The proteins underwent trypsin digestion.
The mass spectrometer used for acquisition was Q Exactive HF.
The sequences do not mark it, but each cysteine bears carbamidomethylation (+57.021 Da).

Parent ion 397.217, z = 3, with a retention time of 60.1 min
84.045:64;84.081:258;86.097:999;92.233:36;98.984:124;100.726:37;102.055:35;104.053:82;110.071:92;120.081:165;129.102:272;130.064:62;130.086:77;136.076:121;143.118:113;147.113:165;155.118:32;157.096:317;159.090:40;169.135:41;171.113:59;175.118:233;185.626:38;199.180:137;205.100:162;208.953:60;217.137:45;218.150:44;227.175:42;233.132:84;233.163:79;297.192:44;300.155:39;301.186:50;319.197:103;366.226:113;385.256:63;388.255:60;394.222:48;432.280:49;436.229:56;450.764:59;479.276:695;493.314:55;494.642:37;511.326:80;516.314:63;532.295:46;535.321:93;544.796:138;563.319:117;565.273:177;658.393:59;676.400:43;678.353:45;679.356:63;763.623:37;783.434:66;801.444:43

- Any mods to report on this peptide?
  No, none to report.

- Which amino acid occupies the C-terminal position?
  Arginine, R.

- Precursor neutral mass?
  Multiplying (m/z − 1.00728) by 3 gives a neutral mass of 1188.629 Da.

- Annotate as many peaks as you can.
  - imm. E-H2O, 84.045
- imm. L/I, 86.097
- imm. E, 102.055
- imm. M, 104.053
- y1, 175.118
- a2, 205.100
- internal GLE, 300.155
- y6²⁺, 394.222
- y7²⁺, 450.764
- y8²⁺, 479.276
- y9²⁺, 544.796
- y5, 658.393

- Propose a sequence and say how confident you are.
  TMGLEVIRDR (prob. 99%)

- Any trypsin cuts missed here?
  The peptide has 1, after R8.

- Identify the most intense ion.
  The signal at m/z 86.097 corresponds to imm. L/I, namely the immonium ion of leucine or isoleucine.

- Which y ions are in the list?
  y1, y5, y6, y7, y8 and y9.